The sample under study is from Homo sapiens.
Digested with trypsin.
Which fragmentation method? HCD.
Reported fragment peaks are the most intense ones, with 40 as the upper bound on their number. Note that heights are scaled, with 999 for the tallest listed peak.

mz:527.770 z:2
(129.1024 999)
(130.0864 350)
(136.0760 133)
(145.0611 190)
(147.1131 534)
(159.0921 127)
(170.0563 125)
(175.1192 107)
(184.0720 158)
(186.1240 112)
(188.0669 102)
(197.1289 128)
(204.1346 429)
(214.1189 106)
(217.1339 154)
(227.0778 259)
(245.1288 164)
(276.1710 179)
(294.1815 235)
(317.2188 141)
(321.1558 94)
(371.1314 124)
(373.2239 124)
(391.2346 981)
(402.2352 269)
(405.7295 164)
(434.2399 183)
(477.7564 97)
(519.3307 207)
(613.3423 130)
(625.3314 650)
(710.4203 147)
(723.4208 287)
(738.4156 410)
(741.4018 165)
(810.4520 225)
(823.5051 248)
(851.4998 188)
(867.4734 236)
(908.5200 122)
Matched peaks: 129.1024 y1-H2O, 130.0864 y1-NH3, 145.0611 internal-SG, 147.1131 y1, 170.0563 b2-H2O, 188.0669 b2, 217.1339 internal-PF-CO, 227.0778 b3-H2O, 245.1288 internal-PF, 276.1710 y2-H2O, 294.1815 y2, 371.1314 b5-H2O, 373.2239 y3-H2O, 391.2346 y3, 405.7295 y7++, 434.2399 y8++, 477.7564 y9++, 519.3307 y4, 723.4208 y6, 810.4520 y7, 867.4734 y8
Possible sequences: {"(carb)-GSGSGFKPFK": "very strong, 99%"}
Modified residues: carbamylation on the N-terminus
Calculated monoisotopic mass: 1053.5243 Da
Explained intensity: 61%
Bonds covered: 8 of 9
Protein's organism: Homo sapiens
Precursor neutral mass: 1053.525 Da
Order taken from the database: G5-F6